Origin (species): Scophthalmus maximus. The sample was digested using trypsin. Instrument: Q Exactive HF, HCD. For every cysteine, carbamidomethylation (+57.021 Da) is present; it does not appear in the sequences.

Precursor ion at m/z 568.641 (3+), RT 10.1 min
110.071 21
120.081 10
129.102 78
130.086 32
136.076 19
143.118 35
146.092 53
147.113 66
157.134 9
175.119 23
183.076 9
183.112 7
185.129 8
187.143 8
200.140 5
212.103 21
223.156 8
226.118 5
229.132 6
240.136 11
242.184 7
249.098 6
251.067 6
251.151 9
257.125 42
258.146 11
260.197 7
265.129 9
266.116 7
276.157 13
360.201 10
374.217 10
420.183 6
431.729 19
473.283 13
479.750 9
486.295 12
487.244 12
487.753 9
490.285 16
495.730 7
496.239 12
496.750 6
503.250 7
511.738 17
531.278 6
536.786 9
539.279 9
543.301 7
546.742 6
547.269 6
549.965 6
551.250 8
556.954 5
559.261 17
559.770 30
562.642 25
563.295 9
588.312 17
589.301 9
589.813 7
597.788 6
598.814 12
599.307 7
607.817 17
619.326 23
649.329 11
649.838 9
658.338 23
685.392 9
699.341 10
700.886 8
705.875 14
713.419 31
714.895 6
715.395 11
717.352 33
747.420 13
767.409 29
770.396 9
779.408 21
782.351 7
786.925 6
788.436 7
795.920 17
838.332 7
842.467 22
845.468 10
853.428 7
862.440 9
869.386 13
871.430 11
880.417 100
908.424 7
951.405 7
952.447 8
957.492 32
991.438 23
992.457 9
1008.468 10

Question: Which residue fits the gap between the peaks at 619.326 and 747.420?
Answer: They sit 128.094 apart, and that matches lysine (K) (residue mass 128.095).

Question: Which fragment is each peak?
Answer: 129.102 is y_1-H2O+ | 130.086 is y_1-NH3+ | 147.113 is y_1+ | 157.134 is a_2+ | 185.129 is b_2+ | 258.146 is y_2-H2O+ | 276.157 is y_2+ | 374.217 is y_6++ | 490.285 is y_4+ | 543.301 is b_11++ | 562.642 is precursor-H2O+++ | 598.814 is b_12-H2O++ | 599.307 is b_12-NH3++ | 607.817 is b_12++ | 619.326 is y_5+ | 649.329 is b_13-H2O++ | 649.838 is b_13-NH3++ | 658.338 is b_13++ | 705.875 is b_14-H2O++ | 714.895 is b_14++ | 747.420 is y_6+ | 770.396 is b_15-H2O++ | 779.408 is b_15++ | 786.925 is y_15-H2O++ | 795.920 is y_15++ | 957.492 is b_10+

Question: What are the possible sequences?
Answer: LASLNSTVGNKETLEK - fairly high

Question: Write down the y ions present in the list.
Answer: y1, y2, y4, y5, y6 and y15.